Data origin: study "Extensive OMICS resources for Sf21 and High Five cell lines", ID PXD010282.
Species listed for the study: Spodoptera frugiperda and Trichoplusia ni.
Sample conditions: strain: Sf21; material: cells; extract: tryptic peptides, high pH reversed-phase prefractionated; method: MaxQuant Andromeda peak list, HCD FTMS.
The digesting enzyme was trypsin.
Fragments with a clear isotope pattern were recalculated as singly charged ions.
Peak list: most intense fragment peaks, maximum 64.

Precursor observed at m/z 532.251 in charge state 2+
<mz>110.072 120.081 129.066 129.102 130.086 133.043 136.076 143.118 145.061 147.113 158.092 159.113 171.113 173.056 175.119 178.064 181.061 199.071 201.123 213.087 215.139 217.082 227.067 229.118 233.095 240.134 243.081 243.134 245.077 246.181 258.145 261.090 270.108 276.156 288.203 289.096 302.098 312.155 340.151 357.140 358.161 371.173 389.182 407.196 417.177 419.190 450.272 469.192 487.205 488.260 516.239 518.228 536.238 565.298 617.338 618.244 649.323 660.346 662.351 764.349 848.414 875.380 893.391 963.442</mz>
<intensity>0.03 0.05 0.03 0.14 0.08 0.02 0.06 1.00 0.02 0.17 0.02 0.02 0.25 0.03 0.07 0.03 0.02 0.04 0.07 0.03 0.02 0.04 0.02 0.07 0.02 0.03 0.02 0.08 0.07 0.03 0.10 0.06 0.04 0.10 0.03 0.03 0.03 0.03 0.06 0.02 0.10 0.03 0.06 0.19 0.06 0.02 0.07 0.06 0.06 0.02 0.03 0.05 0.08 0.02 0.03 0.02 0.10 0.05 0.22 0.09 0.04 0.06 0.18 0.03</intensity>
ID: AVEDLEMEK, 0.99
Modifications: none
Share of listed intensity explained: 70%
Bond coverage: 7 of 8
Order taken from the database: A1-V2
Ions assigned:
y1: 147.11
y2: 276.16
y3: 407.20
y4: 536.24
y5: 649.32
y6: 764.35
y7: 893.39
b2: 171.11
y1-H2O: 129.10
y1-NH3: 130.09
y2-H2O: 258.15
y3-H2O: 389.18
y4-H2O: 518.23
y7-H2O: 875.38
a2: 143.12
int(VE-CO): 201.12
int(LE-CO): 215.14
int(ED-CO): 217.08
int(ED-H2O): 227.07
int(VE): 229.12
int(EM-CO): 233.10
int(EM-H2O): 243.08
int(LE): 243.13
int(ED): 245.08
int(EM): 261.09
int(EDL-H2O): 340.15
int(EDL): 358.16
int(EDLE): 487.21